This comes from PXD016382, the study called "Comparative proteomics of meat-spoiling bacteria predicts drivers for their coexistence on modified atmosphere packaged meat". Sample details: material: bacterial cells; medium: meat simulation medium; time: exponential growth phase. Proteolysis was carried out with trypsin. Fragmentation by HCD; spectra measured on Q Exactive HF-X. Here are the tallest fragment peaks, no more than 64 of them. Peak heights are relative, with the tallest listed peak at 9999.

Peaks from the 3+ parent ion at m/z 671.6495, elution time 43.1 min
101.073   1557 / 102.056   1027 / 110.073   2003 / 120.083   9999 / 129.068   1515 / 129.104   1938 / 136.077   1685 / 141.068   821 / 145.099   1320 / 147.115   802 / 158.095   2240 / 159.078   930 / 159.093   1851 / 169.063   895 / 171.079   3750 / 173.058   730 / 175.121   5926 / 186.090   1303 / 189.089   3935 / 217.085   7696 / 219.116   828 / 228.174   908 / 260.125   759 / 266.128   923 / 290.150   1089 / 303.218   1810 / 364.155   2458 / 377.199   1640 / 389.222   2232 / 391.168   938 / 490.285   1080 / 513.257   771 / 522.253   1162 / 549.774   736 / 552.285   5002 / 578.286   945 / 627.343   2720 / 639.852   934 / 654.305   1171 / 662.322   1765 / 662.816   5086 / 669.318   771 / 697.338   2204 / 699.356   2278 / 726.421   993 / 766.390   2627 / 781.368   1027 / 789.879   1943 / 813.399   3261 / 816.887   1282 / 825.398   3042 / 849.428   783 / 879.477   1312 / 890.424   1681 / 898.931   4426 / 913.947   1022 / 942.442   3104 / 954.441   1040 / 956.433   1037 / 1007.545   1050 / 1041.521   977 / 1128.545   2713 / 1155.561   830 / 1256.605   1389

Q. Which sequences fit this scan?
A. TDFAGQHQSVENFYVDR
Est. probability: 99%

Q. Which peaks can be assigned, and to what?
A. 175.12 y1; 290.15 y2; 389.22 y3; 552.29 y4; 699.36 y5; 813.40 y6; 942.44 y7; 1041.52 y8; 1128.55 y9; 1256.61 y10; 697.34 y11 2+; 789.88 y13 2+; 825.40 y14 2+; 898.93 y15 2+; 217.09 b2; 364.16 b3; 158.10 y1-NH3; 781.37 y13-NH3 2+; 816.89 y14-NH3 2+; 890.42 y15-NH3 2+; 189.09 a2; 129.07 int. AG; 186.09 int. GQ; 219.12 int. FA; 266.13 int. QH; 391.17 int. ENF; 101.07 Q immonium; 102.06 E immonium; 110.07 H immonium; 120.08 F immonium; 136.08 Y immonium

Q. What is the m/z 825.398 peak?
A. The peak at m/z 825.398 is y14 2+: the last 14 residues (AGQHQSVENFYVDR), charge 2+.

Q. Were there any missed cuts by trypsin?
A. It has none.

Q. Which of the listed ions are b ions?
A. b2 and b3.